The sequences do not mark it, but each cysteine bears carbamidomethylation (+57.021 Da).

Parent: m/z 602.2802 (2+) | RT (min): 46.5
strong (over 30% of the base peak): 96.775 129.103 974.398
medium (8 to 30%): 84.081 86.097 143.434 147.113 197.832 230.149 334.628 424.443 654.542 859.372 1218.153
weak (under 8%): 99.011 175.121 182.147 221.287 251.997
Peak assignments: imm K-NH3 at 84.081, y1-H2O at 129.103, y1 at 147.113, b2 at 230.149, y7 at 859.372, y8 at 974.398
Candidates, best first:
1. TKDGFETYDK (90%)
PTMs: none | Chemical formula: C53H78N12O20 | Matched intensity: 55% | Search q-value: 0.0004 | From protein: Iron uptake system component EfeO (efeO, Q8XAS6) | Taxon: Escherichia coli | Observed mass: 1202.546 Da | Stretches of unproven order: T1-K2, G4-D9

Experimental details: Species in the dataset: Escherichia coli and Bacillus subtilis subsp. subtilis 6051-HGW. Sample details: strain: K12; material: cells; medium: M9 minimal medium with glucose; treatment: glucose-2-13C labeling; dose: 0% 13C2 glucose (natural abundance). Enzyme: trypsin. Spectra were acquired by HCD fragmentation; the instrument was Q Exactive Plus.